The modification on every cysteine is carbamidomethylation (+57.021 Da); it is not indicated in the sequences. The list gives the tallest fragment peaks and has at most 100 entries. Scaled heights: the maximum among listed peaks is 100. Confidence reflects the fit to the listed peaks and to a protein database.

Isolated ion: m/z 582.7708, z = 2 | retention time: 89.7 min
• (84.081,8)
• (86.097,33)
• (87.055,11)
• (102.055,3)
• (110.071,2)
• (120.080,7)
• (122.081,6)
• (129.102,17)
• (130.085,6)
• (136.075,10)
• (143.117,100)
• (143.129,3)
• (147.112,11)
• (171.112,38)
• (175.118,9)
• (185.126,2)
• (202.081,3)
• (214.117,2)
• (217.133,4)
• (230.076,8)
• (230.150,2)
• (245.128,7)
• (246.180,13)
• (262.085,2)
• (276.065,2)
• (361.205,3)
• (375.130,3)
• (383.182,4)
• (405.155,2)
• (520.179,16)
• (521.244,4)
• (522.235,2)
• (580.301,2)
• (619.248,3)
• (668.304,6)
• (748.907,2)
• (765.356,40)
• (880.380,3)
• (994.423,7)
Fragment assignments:
a2 143.117
y6 765.356
b2 171.112
y1-H2O 129.102
y2 246.180
y1 147.112
Imm-N 87.055
Imm-K-NH3 84.081
internal ND 230.076
Imm-F 120.080
y8 994.423
internal PF 245.128
y5 668.304
y1-NH3 130.085
y6++ 383.182
internal PF-CO 217.133
internal ND-CO 202.081
y7 880.380
y3 361.205
internal PFCDV 619.248
internal CDV 375.130
internal CD 276.065
internal PFC 405.155
internal VN 214.117
Candidate sequences: {"AVNDPFCDVK": "high, 99%"}
PTMs: only the fixed ones
Chemical formula: C50H77N13O17S
Backbone bonds with an ion: 7 of 9
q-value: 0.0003
Precursor neutral mass: 1163.527 Da
Order not shown by the fragments: A1-V2, F6-C7

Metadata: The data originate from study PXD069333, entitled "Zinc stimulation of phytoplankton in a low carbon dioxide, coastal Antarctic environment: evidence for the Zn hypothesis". Biomass on GFF filters; SDS extraction with 95 °C heating, reduction, alkylation, trypsin digestion; 2 µg injected on UltiMate 3000 RSLCnano with online two-dimensional active modulation, Orbitrap Fusion DDA, 240 min; some runs repeated with high AGC target. Recorded for this sample: organism: marine phytoplankton community (marine metagenome); material: seawater particulate biomass on GFF filter; setting: coastal Antarctic surface ocean, shipboard incubation. Proteins were cut into peptides with trypsin. Instrument: Orbitrap Fusion.